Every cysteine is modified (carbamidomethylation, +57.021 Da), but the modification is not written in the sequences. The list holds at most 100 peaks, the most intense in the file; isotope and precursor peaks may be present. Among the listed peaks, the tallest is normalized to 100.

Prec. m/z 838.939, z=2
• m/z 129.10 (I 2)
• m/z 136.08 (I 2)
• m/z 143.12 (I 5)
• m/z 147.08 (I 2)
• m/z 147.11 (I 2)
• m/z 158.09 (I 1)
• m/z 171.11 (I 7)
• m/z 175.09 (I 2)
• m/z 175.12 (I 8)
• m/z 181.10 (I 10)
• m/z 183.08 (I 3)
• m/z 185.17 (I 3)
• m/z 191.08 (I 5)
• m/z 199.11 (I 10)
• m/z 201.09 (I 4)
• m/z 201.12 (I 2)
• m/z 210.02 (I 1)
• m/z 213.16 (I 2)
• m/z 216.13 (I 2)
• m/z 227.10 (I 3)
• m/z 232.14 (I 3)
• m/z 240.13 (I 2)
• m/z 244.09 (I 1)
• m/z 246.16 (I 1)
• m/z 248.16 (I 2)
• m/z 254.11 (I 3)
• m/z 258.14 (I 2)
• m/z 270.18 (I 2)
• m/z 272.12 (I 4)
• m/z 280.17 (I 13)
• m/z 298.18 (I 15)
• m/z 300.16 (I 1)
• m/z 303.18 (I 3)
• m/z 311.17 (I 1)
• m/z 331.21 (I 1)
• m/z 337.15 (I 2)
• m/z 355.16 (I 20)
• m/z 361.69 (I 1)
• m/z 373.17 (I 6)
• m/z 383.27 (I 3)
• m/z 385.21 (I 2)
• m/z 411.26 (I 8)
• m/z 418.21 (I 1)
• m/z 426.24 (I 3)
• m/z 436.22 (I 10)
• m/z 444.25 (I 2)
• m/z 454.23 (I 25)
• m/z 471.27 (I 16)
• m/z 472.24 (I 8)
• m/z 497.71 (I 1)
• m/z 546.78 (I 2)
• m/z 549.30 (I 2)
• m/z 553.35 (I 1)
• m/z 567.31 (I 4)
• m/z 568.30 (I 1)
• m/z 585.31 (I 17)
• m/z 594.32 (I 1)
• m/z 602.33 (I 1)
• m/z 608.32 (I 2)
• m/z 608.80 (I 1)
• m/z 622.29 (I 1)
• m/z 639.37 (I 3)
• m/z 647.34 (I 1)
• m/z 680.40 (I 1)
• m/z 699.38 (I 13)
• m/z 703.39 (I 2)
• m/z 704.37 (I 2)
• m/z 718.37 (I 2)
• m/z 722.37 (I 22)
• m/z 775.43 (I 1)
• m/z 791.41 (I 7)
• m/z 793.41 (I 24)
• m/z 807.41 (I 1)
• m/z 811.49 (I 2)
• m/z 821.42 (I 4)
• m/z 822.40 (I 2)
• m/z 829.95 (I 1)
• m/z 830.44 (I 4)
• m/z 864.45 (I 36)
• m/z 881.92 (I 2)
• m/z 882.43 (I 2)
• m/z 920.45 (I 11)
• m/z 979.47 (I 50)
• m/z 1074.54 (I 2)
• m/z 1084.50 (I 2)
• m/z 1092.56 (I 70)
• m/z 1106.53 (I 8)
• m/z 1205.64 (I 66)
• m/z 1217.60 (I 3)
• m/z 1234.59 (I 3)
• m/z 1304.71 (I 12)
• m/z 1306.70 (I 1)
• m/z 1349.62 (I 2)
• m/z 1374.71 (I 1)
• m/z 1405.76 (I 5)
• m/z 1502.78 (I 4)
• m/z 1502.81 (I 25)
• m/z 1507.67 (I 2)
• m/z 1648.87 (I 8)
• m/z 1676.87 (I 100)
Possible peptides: {"SSPTVILDAAHNPAGAR": "firm"}
Intensity explained: 69%; Backbone bonds with an ion: 12 of 16; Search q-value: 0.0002; Protein match: tetrahydrofolate synthase (fgs, A0ABY3Z699); Location: 389-405; Organism: Streptomyces rimosus
Ions assigned:
- 1676.87: precursor
- 1205.64: y12
- 979.47: y10
- 864.45: y9
- 1502.81: y15
- 454.23: b5-H2O
- 793.41: y8
- 722.37: y7
- 355.16: b4-H2O
- 471.27: y5
- 298.18: internal PTV
- 280.17: internal PTV-H2O
- 1304.71: y13
- 199.11: internal PT
- 181.10: internal PT-H2O
- 411.26: internal PTVI
- 472.24: b5
- 175.12: y1
- 171.11: internal PT-CO
- 373.17: b4
- 1405.76: y14
- 830.44: precursor-NH3^2
- 567.31: b6-H2O
- 272.12: b3
- 1502.78: b16
- 303.18: y3
- 254.11: b3-H2O
- 639.37: internal PTVILD
- 185.17: internal VI-CO
- 213.16: internal VI
- 444.25: a5
- 201.12: internal TV
- 703.39: y14^2
- 147.08: a2
- 385.21: internal SPTV
- 300.16: internal LDA
- 158.09: y1-NH3
- 246.16: y2
- 594.32: y12-H2O^2
- 1374.71: b14
- 680.40: b7-H2O

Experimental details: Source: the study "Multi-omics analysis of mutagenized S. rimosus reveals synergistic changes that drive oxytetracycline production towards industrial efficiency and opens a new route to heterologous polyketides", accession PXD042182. Derived from Streptomyces rimosus subsp. rimosus. The sample: material: cells. The protein sample was treated with trypsin for digestion. The data come from Q Exactive HF. Fragment peaks have been charge-reduced to 1+ wherever their charge could be determined.